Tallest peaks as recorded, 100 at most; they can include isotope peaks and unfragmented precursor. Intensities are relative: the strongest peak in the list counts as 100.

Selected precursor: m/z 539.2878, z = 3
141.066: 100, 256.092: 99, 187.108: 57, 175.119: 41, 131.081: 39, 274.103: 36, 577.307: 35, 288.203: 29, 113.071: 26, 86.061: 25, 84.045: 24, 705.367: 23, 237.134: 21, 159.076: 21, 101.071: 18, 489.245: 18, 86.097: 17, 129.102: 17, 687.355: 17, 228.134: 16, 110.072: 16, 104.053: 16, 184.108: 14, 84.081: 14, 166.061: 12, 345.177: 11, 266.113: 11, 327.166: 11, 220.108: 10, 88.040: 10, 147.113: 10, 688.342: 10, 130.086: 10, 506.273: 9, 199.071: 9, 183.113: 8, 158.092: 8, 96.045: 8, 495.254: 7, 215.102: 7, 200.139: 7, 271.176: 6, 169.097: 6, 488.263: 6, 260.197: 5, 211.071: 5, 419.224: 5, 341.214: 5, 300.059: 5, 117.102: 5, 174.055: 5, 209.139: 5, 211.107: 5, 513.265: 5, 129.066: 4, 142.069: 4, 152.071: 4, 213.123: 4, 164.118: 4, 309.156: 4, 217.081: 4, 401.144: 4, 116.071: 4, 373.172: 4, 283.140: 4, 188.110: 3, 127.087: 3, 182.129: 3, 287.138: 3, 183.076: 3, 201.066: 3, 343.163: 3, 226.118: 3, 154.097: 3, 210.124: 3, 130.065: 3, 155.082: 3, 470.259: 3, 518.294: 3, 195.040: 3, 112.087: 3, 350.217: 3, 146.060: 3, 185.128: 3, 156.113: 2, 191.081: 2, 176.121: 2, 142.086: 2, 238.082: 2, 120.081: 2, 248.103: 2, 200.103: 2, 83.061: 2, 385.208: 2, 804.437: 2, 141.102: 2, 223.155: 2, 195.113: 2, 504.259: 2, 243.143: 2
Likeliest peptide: QVVADVQMVQVGTNK (prob. 90%)
Molecular formula: C68H118N20O23S | Monoisotopic mass: 1614.8399 Da | Intensity explained: 20% | Cleavages seen: 6 of 14 | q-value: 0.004
Interpreted peaks:
Q-NH3 immonium: 84.045
K-NH3 immonium: 84.081
D immonium: 88.040
a(1): 101.071
M immonium: 104.053
y(1)-H2O: 129.102
y(1)-NH3: 130.086
y(2)^2: 131.081
y(1): 147.113
a(2): 200.139
b(2)-H2O: 210.124
b(2)-NH3: 211.107
b(2): 228.134
y(2)-H2O: 243.143
y(3)-NH3: 345.177
y(4): 419.224
b(5)-H2O: 495.254
b(5): 513.265
y(5): 518.294

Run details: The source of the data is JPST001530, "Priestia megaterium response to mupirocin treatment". In terms of species, the sample is from Priestia megaterium NBRC 15308 = ATCC 14581. Cleavage enzyme: trypsin. Source instrument: Q Exactive.